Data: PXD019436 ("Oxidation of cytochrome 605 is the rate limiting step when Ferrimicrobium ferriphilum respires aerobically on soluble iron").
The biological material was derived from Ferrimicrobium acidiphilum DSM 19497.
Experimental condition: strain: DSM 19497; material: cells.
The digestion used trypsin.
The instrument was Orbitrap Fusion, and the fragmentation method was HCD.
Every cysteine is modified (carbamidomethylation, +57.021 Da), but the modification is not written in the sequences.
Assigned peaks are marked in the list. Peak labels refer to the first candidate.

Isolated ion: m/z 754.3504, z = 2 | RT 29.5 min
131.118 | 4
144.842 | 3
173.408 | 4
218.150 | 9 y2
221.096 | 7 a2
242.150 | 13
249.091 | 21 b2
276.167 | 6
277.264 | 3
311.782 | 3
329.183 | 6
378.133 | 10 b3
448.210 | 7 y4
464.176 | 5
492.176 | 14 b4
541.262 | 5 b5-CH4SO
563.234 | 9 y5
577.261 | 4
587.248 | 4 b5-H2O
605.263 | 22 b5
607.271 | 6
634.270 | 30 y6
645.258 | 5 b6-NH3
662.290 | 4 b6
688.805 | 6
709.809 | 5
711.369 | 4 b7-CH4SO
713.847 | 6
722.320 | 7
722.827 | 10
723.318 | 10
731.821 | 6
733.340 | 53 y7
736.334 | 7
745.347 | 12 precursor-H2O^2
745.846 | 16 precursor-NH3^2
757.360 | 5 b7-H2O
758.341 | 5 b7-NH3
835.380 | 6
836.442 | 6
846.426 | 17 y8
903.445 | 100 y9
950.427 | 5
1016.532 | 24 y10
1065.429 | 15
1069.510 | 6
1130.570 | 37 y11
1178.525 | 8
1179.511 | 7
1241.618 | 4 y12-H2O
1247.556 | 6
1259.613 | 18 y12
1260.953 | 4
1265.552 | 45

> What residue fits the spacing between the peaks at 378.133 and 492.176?
Here the gap is 114.043, a match for asparagine (N) with its residue mass of 114.043.

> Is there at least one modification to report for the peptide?
Yes; oxidation on M1.

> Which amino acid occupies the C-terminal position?
It is lysine (K).

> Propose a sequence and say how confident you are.
M(+15.99)TENLGIVADDDAK - secure